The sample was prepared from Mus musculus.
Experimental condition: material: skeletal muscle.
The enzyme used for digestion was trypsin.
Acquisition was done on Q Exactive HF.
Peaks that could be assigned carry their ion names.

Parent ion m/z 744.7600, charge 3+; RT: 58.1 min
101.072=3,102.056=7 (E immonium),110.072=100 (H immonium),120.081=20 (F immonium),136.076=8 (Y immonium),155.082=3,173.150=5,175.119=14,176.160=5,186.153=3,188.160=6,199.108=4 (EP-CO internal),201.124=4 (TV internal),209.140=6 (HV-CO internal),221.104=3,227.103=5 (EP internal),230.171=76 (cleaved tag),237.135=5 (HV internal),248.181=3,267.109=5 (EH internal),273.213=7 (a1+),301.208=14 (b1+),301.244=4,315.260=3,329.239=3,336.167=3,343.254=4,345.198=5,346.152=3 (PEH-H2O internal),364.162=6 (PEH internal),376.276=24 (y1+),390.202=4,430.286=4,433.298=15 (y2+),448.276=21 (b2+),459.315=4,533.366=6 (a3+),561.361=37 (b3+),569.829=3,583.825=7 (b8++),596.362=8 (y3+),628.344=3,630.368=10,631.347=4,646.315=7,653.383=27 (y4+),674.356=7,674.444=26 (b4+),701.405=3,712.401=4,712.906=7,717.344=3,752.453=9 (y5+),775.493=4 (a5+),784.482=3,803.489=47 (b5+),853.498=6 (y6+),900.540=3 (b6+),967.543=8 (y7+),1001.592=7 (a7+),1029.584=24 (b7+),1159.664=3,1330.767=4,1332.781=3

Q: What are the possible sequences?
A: [+229.1629]-AFLIEPEHVNTVGYGK[+229.1629] - fairly confident